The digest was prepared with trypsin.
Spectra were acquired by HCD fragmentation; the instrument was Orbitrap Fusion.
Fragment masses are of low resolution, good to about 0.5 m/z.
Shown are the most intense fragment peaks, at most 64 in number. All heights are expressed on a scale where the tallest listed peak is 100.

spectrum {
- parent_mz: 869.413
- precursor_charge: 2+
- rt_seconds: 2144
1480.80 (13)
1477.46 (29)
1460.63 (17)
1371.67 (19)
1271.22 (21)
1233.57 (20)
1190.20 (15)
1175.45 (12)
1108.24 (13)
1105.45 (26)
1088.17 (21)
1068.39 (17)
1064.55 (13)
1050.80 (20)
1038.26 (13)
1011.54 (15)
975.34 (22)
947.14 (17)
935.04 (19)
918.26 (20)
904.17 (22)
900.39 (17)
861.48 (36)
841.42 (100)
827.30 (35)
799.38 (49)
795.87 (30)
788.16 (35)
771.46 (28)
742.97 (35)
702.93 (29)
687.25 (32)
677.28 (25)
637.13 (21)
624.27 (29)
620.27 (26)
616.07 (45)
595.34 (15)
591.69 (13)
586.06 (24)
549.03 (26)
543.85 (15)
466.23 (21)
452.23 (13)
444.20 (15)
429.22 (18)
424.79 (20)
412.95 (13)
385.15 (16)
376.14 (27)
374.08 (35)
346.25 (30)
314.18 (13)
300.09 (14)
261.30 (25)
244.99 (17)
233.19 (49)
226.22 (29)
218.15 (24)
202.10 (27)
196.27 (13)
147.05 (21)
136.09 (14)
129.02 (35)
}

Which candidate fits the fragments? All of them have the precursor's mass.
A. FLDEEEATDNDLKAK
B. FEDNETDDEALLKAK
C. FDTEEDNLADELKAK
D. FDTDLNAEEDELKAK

Pick A, FLDEEEATDNDLKAK. b and y ions matched in the spectrum: 12 for A, 5 for B, 6 for C and 5 for D.

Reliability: 99%
Fragment annotation:
ion	m/z
y_1-18	129.02
y_1	147.05
y_2	218.15
a_2	233.19
b_2	261.30
y_3	346.25
b_3	376.14
b_5-18	616.07
y_14^2	795.87
y_9	975.34
y_11	1233.57
y_13-17	1460.63
y_13	1477.46